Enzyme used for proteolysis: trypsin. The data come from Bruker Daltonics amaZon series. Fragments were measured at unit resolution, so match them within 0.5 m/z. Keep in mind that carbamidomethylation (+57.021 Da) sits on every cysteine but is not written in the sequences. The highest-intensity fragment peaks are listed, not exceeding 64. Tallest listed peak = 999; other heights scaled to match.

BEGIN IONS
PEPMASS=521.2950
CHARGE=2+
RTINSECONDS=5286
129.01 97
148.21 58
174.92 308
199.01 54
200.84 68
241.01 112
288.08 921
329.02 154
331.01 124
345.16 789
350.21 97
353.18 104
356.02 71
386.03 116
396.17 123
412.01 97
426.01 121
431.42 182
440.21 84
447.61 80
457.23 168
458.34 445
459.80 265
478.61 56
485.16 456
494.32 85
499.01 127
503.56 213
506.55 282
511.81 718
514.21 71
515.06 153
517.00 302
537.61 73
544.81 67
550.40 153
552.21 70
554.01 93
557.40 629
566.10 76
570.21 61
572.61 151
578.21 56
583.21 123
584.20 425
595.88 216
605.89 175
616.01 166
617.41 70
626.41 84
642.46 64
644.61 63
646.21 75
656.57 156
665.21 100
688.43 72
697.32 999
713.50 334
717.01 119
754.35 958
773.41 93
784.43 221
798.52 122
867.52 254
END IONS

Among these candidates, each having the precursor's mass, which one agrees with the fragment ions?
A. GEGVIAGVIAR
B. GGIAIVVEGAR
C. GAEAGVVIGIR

GAEAGVVIGIR (C). Series b and y, matched ions: 7 for A, 4 for B and 17 for C.

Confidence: 0.99
Peak labels: b2 129.01 | y1 174.92 | y2 288.08 | b4 329.02 | y3 345.16 | b5 386.03 | y4-H2O 440.21 | y9++ or a6 457.23 | y4 458.34 | b6 485.16 | parent-H2O++ 511.81 | y5 557.40 | b7-H2O 566.10 | b7 584.20 | y6 656.57 | b8 697.32 | y7 713.50 | b9 754.35 | y8 784.43 | b10 867.52